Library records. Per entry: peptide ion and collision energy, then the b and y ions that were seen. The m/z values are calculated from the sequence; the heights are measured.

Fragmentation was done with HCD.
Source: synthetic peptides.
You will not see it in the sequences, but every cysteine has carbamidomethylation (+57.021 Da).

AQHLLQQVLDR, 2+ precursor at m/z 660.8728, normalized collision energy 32
175.1190	28	y1
200.1030	10	b2
290.1459	5	y2
337.1619	63	b3
403.2299	8	y3
450.2459	25	b4
492.7955	1	y8^2
502.2984	8	y4
561.3250	90	y9^2
563.3300	11	b5
625.3542	2	y10^2
630.3569	19	y5
691.3886	5	b6
758.4155	42	y6
819.4471	3	b7
871.4996	100	y7
918.5156	3	b8
984.5837	67	y8
1031.5996	1	b9
1121.6426	32	y9
1146.6266	1	b10

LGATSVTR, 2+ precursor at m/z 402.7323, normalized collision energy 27
171.1128	37	b2
175.1190	3	y1
231.6372	1	y4^2
242.1499	9	b3
276.1666	4	y2
282.1610	2	y5^2
317.6796	1	y6^2
343.1976	2	b4
375.2350	7	y3
430.2296	1	b5
462.2671	30	y4
563.3148	40	y5
634.3519	39	y6
691.3734	100	y7

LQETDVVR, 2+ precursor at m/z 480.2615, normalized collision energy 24
175.1190	7	y1
242.1499	79	b2
274.1874	5	y2
295.1689	1	y5^2
359.6901	1	y6^2
371.1925	11	b3
373.2558	5	y3
423.7194	28	y7^2
488.2827	8	y4
589.3304	22	y5
686.3356	1	b6
718.3730	100	y6
846.4316	7	y7

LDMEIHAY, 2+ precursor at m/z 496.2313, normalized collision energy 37
182.0812	13	y1
229.1183	37	b2
253.1183	8	y2
360.1588	1	b3
370.1758	1	b6^2
390.1772	100	y3
489.2014	10	b4
503.2613	19	y4
632.3038	10	y5
763.3444	15	y6
878.3713	15	y7

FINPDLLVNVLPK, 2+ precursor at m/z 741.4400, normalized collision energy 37
147.1128	16	y1
244.1656	100	y2
261.1598	48	b2
357.2496	18	y3
375.2027	12	b3
456.3181	2	y4
570.3610	10	y5
669.4294	13	y6
700.3665	2	b6
782.5134	8	y7
895.5975	5	y8
1010.6245	5	y9
1107.6772	14	y10
1125.6302	1	b10
1221.7201	4	y11

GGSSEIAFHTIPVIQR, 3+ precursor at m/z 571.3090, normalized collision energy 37
115.0502	8	b2
175.1190	20	y1
202.0822	7	b3
303.1775	4	y2
306.6950	7	y5^2
416.2616	14	y3
482.2903	10	y8^2
515.3300	7	y4
591.3431	4	y10^2
612.3828	100	y5
647.8851	5	y11^2
725.4669	19	y6
826.5145	35	y7
963.5734	12	y8
1110.6418	8	y9
1181.6790	6	y10

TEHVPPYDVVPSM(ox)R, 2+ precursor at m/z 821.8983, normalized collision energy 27
368.1565	53	b3
467.2249	71	b4
506.2391	6	y4
564.2776	1	b5
588.7896	44	y10^2
605.3076	1	y5
638.3237	1	y11^2
704.3760	4	y6
706.8532	6	y12^2
939.4207	1	b8
1079.5190	6	y9
1137.5575	4	b10
1176.5718	100	y10
1275.6401	5	y11

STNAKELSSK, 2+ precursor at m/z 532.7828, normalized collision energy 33
147.1128	100	y1
189.0870	43	b2
234.1448	29	y2
303.1299	13	b3
321.1768	13	y3
374.1670	17	b4
434.2609	13	y4
438.7429	62	y8^2
489.2667	61	y9^2
563.3035	35	y5
691.3985	54	y6
762.4356	53	y7
876.4785	66	y8